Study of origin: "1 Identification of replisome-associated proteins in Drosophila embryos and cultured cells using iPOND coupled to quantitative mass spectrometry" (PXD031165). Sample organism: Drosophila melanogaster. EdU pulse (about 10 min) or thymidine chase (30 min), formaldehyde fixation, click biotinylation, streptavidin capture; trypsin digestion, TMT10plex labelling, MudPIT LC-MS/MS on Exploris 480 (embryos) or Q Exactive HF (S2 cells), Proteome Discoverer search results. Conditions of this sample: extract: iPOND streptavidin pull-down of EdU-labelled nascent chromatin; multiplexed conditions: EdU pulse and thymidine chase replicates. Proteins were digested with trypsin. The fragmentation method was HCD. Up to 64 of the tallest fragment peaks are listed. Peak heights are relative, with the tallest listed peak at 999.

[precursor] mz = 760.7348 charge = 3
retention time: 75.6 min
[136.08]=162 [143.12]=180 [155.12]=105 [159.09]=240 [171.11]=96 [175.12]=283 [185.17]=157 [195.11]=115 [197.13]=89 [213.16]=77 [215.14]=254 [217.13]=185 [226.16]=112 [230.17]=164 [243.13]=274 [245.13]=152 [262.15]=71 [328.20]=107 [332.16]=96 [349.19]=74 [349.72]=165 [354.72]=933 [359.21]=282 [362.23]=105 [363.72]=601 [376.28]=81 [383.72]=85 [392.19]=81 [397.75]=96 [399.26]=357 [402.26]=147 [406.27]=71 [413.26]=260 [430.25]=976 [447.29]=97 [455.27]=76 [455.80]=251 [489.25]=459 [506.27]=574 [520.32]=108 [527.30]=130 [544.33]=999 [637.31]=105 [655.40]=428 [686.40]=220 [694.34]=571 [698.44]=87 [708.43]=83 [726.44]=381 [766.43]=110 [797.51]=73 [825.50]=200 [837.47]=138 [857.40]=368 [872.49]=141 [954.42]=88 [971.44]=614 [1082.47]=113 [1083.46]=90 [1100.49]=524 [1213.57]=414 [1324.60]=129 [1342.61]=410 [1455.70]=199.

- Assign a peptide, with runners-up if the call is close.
  EAPK(tmt)AVIELENYGMPFSR
Assignment confidence: near certain

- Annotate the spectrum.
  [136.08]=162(imm. Y) [143.12]=180(AV-CO internal) [155.12]=105(?) [159.09]=240(?) [171.11]=96(AV internal) [175.12]=283(y1) [185.17]=157(VI-CO internal) [195.11]=115(?) [197.13]=89(?) [213.16]=77(VI internal) [215.14]=254(IE-CO internal) [217.13]=185(?) [226.16]=112(?) [230.17]=164(whole tag) [243.13]=274(IE internal) [245.13]=152(y2-NH3) [262.15]=71(y2) [328.20]=107(b4++) [332.16]=96(PFS internal) [349.19]=74(?) [349.72]=165(?) [354.72]=933(b5-H2O++) [359.21]=282(?) [362.23]=105(?) [363.72]=601(b5++) [376.28]=81(?) [383.72]=85(?) [392.19]=81(y3-NH3) [397.75]=96(?) [399.26]=357(?) [402.26]=147(?) [406.27]=71(?) [413.26]=260(b6++) [430.25]=976(?) [447.29]=97(?) [455.27]=76(?) [455.80]=251(?) [489.25]=459(y4-NH3) [506.27]=574(y4) [520.32]=108(?) [527.30]=130(?) [544.33]=999(?) [637.31]=105(y5) [655.40]=428(b4) [686.40]=220(?) [694.34]=571(y6) [698.44]=87(a5) [708.43]=83(b5-H2O) [726.44]=381(b5) [766.43]=110(?) [797.51]=73(a6) [825.50]=200(b6) [837.47]=138(?) [857.40]=368(y7) [872.49]=141(?) [954.42]=88(y8-NH3) [971.44]=614(y8) [1082.47]=113(y9-H2O) [1083.46]=90(y9-NH3) [1100.49]=524(y9) [1213.57]=414(y10) [1324.60]=129(y11-H2O) [1342.61]=410(y11) [1455.70]=199(y12).

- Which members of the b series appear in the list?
  b4, b5 and b6.

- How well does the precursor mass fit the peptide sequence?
  That is an error of +0.1 ppm, since the calculated m/z is 760.7347.

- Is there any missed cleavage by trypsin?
  Number missed: 1, directly after K4.

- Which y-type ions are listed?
  y1, y2, y4, y5, y6, y7, y8, y9, y10, y11 and y12.